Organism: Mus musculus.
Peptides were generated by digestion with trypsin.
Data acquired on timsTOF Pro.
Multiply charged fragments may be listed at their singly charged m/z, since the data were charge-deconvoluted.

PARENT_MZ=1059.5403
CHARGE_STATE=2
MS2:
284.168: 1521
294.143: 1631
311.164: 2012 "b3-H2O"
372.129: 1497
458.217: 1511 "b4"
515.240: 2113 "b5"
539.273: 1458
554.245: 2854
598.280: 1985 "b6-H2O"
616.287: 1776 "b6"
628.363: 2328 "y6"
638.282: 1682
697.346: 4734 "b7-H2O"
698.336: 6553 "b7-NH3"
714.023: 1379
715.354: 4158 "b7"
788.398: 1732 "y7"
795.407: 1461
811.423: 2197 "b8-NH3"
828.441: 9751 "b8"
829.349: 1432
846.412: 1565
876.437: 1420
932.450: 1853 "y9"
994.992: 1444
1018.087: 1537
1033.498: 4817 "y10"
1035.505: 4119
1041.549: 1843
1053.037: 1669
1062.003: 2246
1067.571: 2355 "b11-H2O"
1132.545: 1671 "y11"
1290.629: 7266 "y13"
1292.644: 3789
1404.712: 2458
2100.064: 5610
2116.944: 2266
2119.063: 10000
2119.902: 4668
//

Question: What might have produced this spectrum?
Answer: LNTEGTVIGTVTSGC(cam)PSPSLK
Probability correct: 0.99

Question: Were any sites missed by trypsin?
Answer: None were missed.

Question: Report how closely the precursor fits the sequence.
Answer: Theoretical m/z 1059.5410; mass error -0.7 ppm.

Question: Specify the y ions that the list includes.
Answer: y6, y7, y9, y10, y11 and y13.

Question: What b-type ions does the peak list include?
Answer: b4, b5, b6, b7 and b8.